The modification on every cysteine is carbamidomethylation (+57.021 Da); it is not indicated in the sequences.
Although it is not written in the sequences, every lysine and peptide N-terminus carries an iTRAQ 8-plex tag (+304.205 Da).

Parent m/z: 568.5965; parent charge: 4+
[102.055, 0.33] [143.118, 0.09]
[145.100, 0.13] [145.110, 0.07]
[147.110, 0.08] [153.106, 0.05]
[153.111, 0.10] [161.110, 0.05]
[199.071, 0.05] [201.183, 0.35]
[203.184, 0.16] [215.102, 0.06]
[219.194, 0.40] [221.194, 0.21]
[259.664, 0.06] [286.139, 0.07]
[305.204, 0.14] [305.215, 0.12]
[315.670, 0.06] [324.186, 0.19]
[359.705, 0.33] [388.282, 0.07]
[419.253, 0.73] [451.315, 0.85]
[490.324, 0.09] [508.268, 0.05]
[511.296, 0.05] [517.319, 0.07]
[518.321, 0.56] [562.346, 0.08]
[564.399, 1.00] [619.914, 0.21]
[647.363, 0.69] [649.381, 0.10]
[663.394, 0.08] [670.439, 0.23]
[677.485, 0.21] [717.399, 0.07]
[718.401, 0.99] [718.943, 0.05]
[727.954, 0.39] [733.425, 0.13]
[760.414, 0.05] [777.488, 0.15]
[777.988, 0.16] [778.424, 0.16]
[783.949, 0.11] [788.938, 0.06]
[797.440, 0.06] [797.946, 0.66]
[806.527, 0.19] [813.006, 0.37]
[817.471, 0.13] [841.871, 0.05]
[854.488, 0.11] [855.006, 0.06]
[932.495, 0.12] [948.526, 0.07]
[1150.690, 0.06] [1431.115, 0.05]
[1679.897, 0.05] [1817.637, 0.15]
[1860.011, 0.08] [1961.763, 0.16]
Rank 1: NVEAVDTKEIIK
Confidence in the match: very strong, 99%
Alternative assignments: n/a
Mods: only the fixed ones
Elemental formula: C80[13C]21H175N24[15N]3O30
Monoisotopic mass: 2270.3614 Da
Precursor mass error: -2.0 ppm
Bonds covered: 11 of 11
Annotation: 451.315 y1 | 564.399 y2 | 677.485 y3 | 806.527 y4 | 619.914 y5++ | 670.439 y6++ | 727.954 y7++ | 777.488 y8++ | 813.006 y9++ | 419.253 b1 | 518.321 b2 | 647.363 b3 | 718.401 b4 | 817.471 b5 | 932.495 b6 | 733.425 b8++ | 797.946 b9++ | 854.488 b10++ | 718.943 y7-H2O++ | 788.938 b9-H2O++ | 490.324 a2 | 215.102 int VD | 286.139 int AVD | 562.346 int KE | 649.381 int DTK | 663.394 int TKE | 778.424 int DTKE | 102.055 immonium E | 305.215 whole tag | 777.988 y8++ iso1

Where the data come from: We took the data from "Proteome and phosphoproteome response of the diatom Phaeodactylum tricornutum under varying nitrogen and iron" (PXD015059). Sample origin: Phaeodactylum tricornutum. Conditions of this sample: material: cells; fraction: fraction 1. Instrument of acquisition: LTQ Orbitrap Velos.